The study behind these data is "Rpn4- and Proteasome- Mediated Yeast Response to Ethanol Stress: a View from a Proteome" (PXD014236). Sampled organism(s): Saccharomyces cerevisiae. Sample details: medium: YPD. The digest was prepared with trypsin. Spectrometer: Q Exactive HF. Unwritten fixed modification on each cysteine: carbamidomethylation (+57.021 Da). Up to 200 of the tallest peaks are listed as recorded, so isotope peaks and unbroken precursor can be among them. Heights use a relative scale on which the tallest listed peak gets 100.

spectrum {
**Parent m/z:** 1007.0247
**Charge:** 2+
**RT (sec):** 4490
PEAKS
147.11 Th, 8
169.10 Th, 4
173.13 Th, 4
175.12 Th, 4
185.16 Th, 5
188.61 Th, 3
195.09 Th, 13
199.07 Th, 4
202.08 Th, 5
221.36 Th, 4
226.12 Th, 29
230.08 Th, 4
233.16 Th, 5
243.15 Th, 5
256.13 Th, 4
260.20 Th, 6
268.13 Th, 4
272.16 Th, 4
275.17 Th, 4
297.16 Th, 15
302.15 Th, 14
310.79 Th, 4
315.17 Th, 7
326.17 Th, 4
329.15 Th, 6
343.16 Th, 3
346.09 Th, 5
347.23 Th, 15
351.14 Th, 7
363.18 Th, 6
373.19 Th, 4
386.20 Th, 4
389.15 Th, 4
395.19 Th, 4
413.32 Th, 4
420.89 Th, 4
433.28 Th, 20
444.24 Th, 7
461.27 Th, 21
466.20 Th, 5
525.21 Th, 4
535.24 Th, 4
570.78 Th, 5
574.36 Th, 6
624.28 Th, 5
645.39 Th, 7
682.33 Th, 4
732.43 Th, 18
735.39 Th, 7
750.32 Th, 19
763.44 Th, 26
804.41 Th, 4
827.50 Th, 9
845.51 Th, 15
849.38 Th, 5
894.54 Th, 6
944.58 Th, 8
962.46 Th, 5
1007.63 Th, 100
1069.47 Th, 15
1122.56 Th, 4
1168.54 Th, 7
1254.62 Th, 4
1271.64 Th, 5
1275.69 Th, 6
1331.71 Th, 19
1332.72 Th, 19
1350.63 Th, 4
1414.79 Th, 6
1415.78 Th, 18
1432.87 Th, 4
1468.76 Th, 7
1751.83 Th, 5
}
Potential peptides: {"ATFPQHGSQDVLSALNSLK": 0.99}
PTMs: none
Matched intensity: 39%
Source protein: Phenylalanine--tRNA ligase alpha subunit (FRS2, P15625)
Protein's organism: Saccharomyces cerevisiae
Neutral mass: 2012.035 Da
Termini: one end was not made by the enzyme
Residues whose order the peaks leave open: A1-Q5, G7-D10
Annotation:
147.11	y1
260.20	y2
347.23	y3
461.27	y4
574.36	y5
645.39	y6
732.43	y7
845.51	y8
944.58	y9
1331.71	y13
1468.76	y14
682.33	b6
1069.47	b10
535.24	b10 2+
1168.54	b11
444.24	y4-NH3
827.50	y8-H2O
302.15	b3-H2O
1350.63	b13-H2O
272.16	LSA internal
297.16	LNS-H2O internal
315.17	LNS internal
343.16	QDV internal
363.18	PQH internal
373.19	FPQ internal
386.20	SALN internal
1332.72	y13 13C